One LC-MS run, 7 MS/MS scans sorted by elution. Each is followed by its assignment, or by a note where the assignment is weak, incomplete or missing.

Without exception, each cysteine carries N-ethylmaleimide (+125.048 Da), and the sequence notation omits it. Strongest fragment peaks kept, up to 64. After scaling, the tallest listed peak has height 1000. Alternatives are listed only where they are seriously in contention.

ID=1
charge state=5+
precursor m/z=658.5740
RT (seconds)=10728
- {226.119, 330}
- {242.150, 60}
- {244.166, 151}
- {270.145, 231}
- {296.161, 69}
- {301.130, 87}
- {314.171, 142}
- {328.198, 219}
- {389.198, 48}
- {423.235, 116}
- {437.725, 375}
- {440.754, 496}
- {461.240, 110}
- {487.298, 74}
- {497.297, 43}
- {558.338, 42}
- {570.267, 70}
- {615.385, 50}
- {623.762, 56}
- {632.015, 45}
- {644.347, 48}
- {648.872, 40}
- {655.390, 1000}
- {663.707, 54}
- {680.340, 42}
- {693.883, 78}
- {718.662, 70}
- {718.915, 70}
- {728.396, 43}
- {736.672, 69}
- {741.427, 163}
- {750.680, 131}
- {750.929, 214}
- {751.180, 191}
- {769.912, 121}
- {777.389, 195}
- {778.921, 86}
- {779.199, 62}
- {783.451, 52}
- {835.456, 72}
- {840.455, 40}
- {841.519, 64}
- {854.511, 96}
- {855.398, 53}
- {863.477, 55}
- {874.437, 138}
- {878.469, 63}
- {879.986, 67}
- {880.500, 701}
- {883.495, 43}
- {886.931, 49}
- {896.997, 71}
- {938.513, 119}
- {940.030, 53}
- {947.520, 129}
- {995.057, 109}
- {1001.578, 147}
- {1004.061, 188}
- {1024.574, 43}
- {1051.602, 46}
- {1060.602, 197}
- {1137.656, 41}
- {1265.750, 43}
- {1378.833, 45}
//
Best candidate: SSLGAANDSLLKPLKINDEITIIPQPASKPR isolated at M+2 [40%]; SSLGAANDSLLKPLKIN(+0.98)DEITIIPQPASKPR isolated at M+1 [20%]
The 1 Da shift has two readings: isotope or deamidation.
What each peak is (first sequence): 242.15 internal LGA; 270.15 b3-H2O; 328.20 y6^2; 440.75 y8^2; 487.30 y4; 497.30 y9^2; 558.34 y5; 655.39 y6; 783.45 y7; 863.48 y8-NH3; 880.50 y8

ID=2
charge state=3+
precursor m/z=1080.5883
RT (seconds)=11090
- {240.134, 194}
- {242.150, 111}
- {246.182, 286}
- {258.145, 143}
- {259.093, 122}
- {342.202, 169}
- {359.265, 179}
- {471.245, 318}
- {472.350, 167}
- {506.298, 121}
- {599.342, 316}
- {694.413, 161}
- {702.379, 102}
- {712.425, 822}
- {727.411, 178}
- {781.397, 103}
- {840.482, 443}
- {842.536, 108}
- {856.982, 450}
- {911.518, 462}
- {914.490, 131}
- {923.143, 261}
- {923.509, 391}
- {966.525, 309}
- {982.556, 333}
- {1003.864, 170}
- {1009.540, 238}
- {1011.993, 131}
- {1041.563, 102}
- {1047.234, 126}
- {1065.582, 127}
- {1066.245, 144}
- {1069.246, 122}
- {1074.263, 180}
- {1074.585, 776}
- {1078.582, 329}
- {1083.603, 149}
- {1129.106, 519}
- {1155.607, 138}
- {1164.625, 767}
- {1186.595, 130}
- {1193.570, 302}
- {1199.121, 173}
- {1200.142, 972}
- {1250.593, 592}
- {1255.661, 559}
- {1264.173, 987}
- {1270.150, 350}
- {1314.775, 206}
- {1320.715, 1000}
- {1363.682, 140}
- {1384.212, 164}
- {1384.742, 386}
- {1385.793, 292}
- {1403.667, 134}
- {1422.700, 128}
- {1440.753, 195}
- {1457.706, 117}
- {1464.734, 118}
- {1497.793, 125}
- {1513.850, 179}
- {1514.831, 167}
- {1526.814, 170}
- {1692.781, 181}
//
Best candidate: VLEEKLQAATSQLDAQQATNKELQELLVK isolated at M+1 [99%]
What each peak is: 240.13 internal EK-H2O; 242.15 internal LQ; 246.18 y2; 258.15 internal EK; 259.09 internal EE; 342.20 b3; 359.27 y3; 471.25 b4; 472.35 y4; 599.34 b5; 694.41 b6-H2O; 712.43 b6; 840.48 b7; 842.54 y7; 856.98 y15^2; 911.52 b8; 914.49 y16^2; 966.53 y26^3; 982.56 b9; 1009.54 y27^3; 1047.23 y28^3; 1074.26 parent-H2O^3; 1074.59 parent-NH3^3; 1078.58 y19^2; 1083.60 b10; 1129.11 y20^2; 1164.63 y21^2; 1199.12 b22^2; 1200.14 y22^2; 1255.66 b23^2; 1264.17 y23^2; 1314.78 y11; 1320.72 y24^2; 1384.21 b25^2; 1385.79 y12; 1440.75 b26^2; 1513.85 y13; 1526.81 b14

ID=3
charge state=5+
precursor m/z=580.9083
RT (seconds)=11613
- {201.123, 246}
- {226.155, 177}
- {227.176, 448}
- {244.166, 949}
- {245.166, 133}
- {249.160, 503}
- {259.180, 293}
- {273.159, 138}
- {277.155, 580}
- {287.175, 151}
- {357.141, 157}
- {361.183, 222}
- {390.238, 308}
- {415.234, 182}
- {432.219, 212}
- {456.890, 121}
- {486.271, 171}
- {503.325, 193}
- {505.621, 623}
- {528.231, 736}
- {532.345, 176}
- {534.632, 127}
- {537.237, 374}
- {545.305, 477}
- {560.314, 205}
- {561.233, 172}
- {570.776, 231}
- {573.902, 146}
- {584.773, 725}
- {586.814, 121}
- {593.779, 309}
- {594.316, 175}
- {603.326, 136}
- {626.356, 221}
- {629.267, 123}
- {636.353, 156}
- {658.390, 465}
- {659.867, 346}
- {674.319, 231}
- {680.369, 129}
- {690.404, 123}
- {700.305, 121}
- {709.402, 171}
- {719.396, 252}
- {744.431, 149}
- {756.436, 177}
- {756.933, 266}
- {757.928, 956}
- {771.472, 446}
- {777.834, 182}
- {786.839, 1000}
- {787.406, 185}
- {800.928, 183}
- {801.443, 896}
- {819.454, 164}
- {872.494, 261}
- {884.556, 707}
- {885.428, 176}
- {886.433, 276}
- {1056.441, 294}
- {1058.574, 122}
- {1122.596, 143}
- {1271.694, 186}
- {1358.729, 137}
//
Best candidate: Q(+0.98)SSAAYHVNNLLSPVLFHEALQHVPK [55%]; QSSAAYHVNN(+0.98)LLSPVLFHEALQHVPK [15%]; QSSAAYHVN(+0.98)NLLSPVLFHEALQHVPK [15%]
Same sequence; the site is what is uncertain.
What each peak is (first sequence): 226.16 y2-H2O; 244.17 y2; 357.14 b4-H2O; 505.62 y13^3; 528.23 b10-H2O^2; 534.63 y14^3; 537.24 b10^2; 584.77 b11-H2O^2; 593.78 b11^2; 594.32 y10-H2O^2; 603.33 y10^2; 659.87 y11^2; 709.40 y12^2; 757.93 y13^2; 801.44 y14^2; 1056.44 b10-NH3; 1058.57 y9

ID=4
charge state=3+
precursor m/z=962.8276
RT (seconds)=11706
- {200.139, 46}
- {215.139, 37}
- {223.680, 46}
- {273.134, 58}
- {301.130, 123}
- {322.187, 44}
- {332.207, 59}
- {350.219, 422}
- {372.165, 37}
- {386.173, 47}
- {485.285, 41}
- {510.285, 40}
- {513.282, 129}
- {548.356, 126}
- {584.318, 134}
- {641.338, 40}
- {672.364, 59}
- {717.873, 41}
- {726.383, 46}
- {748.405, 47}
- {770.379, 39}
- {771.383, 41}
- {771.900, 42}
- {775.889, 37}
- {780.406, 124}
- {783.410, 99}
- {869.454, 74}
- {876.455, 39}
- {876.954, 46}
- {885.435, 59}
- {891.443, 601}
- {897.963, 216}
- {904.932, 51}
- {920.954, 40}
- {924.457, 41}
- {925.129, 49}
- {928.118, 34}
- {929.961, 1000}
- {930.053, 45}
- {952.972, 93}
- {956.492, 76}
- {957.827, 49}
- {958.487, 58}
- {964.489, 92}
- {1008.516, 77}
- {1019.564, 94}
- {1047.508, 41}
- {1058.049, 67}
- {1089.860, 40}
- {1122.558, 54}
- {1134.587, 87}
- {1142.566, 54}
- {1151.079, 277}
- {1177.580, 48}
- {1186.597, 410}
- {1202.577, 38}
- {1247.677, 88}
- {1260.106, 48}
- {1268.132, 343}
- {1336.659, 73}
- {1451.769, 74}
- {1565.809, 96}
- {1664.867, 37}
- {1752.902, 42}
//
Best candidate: LVHYAGEVTYSVNGFLDKNNDLLFR isolated at M+2 [99%]
What each peak is: 273.13 internal HY-CO; 301.13 internal HY; 322.19 y2; 332.21 b3-H2O; 350.22 b3; 372.17 internal HYA; 485.29 a4; 510.29 y8^2; 513.28 b4; 548.36 y4; 584.32 b5; 641.34 b6; 717.87 y12-NH3^2; 726.38 y12^2; 770.38 b7; 771.38 b7+i; 783.41 y13^2; 869.45 b8; 876.46 y15^2; 876.95 y15^2+i; 891.44 y23^3; 924.46 b17-H2O^2; 956.49 parent-NH3^3; 1008.52 y17^2; 1019.56 y8; 1058.05 y18^2; 1122.56 y19^2; 1134.59 y9; 1142.57 y20-NH3^2; 1151.08 y20^2; 1177.58 y21-H2O^2; 1186.60 y21^2; 1202.58 b11-H2O; 1247.68 y10; 1268.13 y22^2; 1336.66 y23^2; 1451.77 y12; 1565.81 y13; 1664.87 y14

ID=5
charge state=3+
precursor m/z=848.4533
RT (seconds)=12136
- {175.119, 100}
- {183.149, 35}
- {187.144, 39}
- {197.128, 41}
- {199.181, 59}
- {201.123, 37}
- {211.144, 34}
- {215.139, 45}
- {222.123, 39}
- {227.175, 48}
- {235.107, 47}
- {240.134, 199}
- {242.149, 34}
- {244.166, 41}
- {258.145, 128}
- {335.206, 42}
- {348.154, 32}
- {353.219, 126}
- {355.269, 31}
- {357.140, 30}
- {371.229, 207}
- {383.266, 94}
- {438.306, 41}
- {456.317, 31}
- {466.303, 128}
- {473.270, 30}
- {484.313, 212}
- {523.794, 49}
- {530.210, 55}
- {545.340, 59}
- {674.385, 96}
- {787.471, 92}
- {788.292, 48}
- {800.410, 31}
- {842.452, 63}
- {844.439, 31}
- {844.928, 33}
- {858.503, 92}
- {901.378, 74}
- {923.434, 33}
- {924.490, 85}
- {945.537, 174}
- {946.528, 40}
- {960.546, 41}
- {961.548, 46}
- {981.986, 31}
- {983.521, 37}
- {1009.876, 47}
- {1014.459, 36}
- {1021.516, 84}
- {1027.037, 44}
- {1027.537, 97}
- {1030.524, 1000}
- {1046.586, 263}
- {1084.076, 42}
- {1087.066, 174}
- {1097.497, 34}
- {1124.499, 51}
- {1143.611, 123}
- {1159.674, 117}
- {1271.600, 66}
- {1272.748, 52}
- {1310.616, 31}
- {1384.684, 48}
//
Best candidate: EKLLPDTTDEQ(+0.98)LLTSALEEKLR [90%]
What each peak is: 175.12 y1; 183.15 internal LP-CO; 187.14 internal LT-CO; 197.13 internal LT-H2O; 199.18 internal LL-CO; 211.14 internal LP; 215.14 internal LT; 227.18 internal LL; 240.13 b2-H2O; 258.15 b2; 353.22 b3-H2O; 355.27 internal KLL; 371.23 b3; 456.32 a4; 466.30 b4-H2O; 473.27 y8^2; 484.31 b4; 523.79 y9^2; 530.21 internal PDTTD; 545.34 y4; 674.39 y5; 787.47 y6; 842.45 parent-H2O^3; 858.50 y7; 924.49 y16^2; 945.54 y8; 1021.52 y18-H2O^2; 1030.52 y18^2; 1046.59 y9; 1087.07 y19^2; 1143.61 y20^2; 1159.67 y10; 1271.60 b11; 1272.75 y11; 1384.68 b12

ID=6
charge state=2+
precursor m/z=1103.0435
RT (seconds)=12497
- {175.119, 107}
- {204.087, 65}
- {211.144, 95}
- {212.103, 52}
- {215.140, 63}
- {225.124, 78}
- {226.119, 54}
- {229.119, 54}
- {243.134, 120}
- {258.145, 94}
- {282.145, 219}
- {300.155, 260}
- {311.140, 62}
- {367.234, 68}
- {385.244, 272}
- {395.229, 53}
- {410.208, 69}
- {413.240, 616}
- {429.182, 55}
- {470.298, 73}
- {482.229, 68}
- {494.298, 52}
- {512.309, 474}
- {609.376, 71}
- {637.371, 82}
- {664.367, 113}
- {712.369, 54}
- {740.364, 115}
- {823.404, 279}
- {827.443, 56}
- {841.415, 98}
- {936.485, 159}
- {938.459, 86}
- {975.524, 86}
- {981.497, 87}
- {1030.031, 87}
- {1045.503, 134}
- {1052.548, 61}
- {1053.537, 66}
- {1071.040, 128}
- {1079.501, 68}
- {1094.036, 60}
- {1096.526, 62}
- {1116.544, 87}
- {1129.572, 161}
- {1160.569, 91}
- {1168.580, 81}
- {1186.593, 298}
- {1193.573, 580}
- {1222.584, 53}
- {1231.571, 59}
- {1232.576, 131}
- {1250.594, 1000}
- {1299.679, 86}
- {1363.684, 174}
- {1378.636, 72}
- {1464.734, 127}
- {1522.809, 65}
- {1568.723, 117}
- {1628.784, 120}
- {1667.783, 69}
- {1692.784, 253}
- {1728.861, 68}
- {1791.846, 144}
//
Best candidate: KVFYVW(+3.99)FDAPFGYVSM(+15.99)TK [40%]
What each peak is: 211.14 b2-NH3; 482.23 y4; 609.38 a5; 637.37 b5; 827.44 b6; 1045.50 y9; 1052.55 y10-CH4SO; 1071.04 parent-CH4SO^2; 1094.04 parent-H2O^2; 1116.54 y10; 1160.57 b9; 1231.57 y11; 1378.64 y12; 1568.72 y13; 1667.78 y14

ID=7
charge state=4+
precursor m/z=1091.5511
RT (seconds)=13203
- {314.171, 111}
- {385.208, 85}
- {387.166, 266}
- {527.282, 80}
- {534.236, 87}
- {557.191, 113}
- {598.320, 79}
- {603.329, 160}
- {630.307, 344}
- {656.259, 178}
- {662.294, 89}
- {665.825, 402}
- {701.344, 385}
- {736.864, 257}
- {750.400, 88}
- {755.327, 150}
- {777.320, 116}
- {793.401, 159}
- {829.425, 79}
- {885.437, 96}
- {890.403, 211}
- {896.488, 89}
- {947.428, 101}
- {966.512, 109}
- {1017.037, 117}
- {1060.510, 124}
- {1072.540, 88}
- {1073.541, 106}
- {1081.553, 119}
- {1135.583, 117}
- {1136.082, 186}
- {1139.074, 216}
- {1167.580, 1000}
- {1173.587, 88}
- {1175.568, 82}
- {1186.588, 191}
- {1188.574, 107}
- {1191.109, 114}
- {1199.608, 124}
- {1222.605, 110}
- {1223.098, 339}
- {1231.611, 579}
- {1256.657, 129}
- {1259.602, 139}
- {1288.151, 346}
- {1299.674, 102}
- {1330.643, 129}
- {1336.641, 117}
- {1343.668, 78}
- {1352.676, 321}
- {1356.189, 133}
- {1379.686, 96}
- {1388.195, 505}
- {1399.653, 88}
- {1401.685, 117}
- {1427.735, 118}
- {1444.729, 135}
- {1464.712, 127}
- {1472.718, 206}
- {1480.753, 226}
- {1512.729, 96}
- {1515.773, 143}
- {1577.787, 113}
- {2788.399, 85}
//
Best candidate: AWEFQDLGLQAAAAIAEIQGDETLQILQYTAHNFPM(+15.99)LAR isolated at M+3 [98%]
What each peak is: 314.17 internal IAE; 385.21 internal AIAE; 387.17 b3; 534.24 b4; 603.33 y5; 662.29 b5; 750.40 y6; 777.32 b6; 890.40 b7; 947.43 b8; 966.51 y16^2; 1017.04 y17^2; 1060.51 b9; 1072.54 y9; 1073.54 y9+i; 1081.55 y18^2; 1135.58 y20-CH4SO^2; 1136.08 y20-CH4SO^2+i; 1139.07 y19^2; 1167.58 y20^2; 1173.59 y10; 1188.57 b10; 1199.61 y21-CH4SO^2; 1222.61 y21-H2O^2; 1223.10 y21-NH3^2; 1231.61 y21^2; 1259.60 b11; 1288.15 y22^2; 1330.64 b12; 1336.64 y11; 1343.67 y23-H2O^2; 1352.68 y23^2; 1356.19 y24-CH4SO^2; 1379.69 y24-NH3^2; 1388.20 y24^2; 1401.69 b13; 1444.73 y25^2; 1464.71 y12; 1472.72 b14; 1515.77 y27^2; 1577.79 y13

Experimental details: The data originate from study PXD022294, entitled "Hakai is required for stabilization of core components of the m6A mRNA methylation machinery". Source species: Drosophila melanogaster. The sample: strain: S2R+; material: cells; genotype: control knockdown (lacZ dsRNA). For digestion, trypsin was used. Fragment spectra were generated by HCD and measured on Q Exactive Plus.